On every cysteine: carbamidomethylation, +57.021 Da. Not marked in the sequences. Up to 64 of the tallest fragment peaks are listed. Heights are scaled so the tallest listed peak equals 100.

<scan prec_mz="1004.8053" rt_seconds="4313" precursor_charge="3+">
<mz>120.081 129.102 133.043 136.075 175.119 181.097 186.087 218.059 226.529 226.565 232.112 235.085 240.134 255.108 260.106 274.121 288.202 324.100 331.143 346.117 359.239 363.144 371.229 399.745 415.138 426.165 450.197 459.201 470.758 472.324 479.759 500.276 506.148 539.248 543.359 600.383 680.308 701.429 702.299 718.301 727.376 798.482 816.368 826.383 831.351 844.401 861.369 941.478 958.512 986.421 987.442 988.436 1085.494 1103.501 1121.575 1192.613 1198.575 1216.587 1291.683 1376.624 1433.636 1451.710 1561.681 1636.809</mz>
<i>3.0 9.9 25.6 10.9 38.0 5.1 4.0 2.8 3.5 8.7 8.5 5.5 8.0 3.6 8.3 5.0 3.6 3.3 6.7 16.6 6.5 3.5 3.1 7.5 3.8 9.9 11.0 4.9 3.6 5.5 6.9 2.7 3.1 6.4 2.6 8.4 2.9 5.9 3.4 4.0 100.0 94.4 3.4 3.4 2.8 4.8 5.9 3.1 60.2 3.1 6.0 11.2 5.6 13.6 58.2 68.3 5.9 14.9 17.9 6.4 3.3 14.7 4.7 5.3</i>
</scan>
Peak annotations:
175.119	y1
288.202	y2
359.239	y3
472.324	y4
543.359	y5
600.383	y6
701.429	y7
798.482	y8
399.745	y8++
958.512	y9
479.759	y9++
1121.575	y10
1192.613	y11
1291.683	y12
1451.710	y13
371.229	b3
500.276	b4
844.401	b7
1103.501	b9
1216.587	b10
1376.624	b11
1433.636	b12
861.369	b14++
941.478	y9-NH3
470.758	y9-H2O++
240.134	b2-H2O
986.421	b8-H2O
1085.494	b9-H2O
1198.575	b10-H2O
186.087	GQ internal
218.059	CG internal
232.112	CV-CO internal
260.106	CV internal
274.121	LC internal
324.100	YC internal
331.143	LCG internal
346.117	CGQ internal
459.201	LCGQ internal
506.148	CGQC internal
133.043	imm C(cam)
136.075	imm Y
Peptide: EKLENTECVLCGQCVAYCPTGALAIR, very high, 99%
Error: -1.1 ppm
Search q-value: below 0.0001
Cleavage: one end was not made by the enzyme
Residues the ladder does not order: E1-L3, N5-E7, C8-V9

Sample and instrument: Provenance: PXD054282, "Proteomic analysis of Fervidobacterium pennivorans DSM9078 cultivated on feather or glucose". Sample: Fervidobacterium pennivorans DSM 9078. The sample: strain: DSM 9078; genome: CP003260. Protease for the digest: trypsin. Acquired on Orbitrap Exploris 480.